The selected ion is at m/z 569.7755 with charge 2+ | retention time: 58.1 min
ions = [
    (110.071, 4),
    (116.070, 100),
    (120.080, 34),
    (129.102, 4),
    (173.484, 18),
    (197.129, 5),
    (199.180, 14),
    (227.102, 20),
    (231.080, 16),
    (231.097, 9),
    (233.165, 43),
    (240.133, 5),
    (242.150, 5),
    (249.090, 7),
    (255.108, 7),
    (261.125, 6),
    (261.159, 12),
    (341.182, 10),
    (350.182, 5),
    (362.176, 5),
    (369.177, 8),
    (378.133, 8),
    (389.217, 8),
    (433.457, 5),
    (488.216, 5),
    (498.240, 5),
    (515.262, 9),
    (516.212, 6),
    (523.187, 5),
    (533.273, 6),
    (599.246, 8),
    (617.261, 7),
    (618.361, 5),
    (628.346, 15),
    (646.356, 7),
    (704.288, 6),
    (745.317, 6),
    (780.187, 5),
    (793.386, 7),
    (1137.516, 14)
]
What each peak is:
116.07: y1 +P
261.16: b2 +FL
389.22: b3 +Q
533.27: b5 +GS
646.36: b6 +I
793.39: b7 +M(+15.99)
227.10: y2-18
515.26: b5-18
628.35: b6-18
233.17: a2
618.36: a6
231.08: M(+15.99)T-18 internal
231.10: TE internal
242.15: LQ internal
249.09: M(+15.99)T internal
261.13: IM(+15.99) internal
362.18: IM(+15.99)T internal
378.13: M(+15.99)TE internal
120.08: Imm-F
ID: FLQGSIM(+15.99)TEP
Match confidence: firm, 99%
Lower-ranked matches: none
Monoisotopic mass: 1137.5376 Da
Precursor error: -1.0 ppm
Share of listed intensity explained: 68%
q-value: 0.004
Order taken from the database: F1-L2, G4-S5, T8-E9

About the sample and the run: The analysed material came from Homo sapiens. Protease: none. Instrument: Orbitrap Fusion.